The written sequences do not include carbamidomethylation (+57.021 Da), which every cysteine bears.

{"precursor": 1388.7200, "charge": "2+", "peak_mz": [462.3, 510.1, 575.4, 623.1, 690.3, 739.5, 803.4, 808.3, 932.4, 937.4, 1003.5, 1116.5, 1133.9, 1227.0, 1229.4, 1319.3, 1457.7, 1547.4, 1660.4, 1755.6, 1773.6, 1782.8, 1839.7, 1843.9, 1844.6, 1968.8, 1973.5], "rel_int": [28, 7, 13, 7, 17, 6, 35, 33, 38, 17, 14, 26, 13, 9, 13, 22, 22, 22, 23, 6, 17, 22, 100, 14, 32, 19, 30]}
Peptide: (pyro)-QVIDALNAEGPDIDIILAEIDLPM(ox)AK
Confidence in the match: almost certain, 98%
Molecular formula: C123H202N28O42S
Calculated mass: 2775.4252 Da
Matched intensity: 92%
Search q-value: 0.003
Precursor neutral mass: 2775.425 Da
Order not shown by the fragments: Q1-I3, D4-A5, N7-A8, P11-I13, D14-I15, P23-K26
Labelled peaks:
ion	m/z
y4	462.3
b5	510.1
y5	575.4
b6	623.1
y6	690.3
y7	803.4
b8	808.3
y8	932.4
b9	937.4
y9	1003.5
y10	1116.5
y21^2	1133.9
y23^2	1227.0
y11	1229.4
b13	1319.3
y13	1457.7
b15	1547.4
b16	1660.4
b17-H2O	1755.6
b17	1773.6
y16	1782.8
y17	1839.7
b18	1844.6
y18	1968.8

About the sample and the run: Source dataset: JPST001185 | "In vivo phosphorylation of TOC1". Organism(s): Arabidopsis thaliana. The sample: material: leaf; extract: anti-Myc immunoprecipitate, SDS-PAGE gel band. Protease used: trypsin. Measurements were performed with LTQ Orbitrap as the instrument. MS2 resolution: low (0.5 m/z tolerance).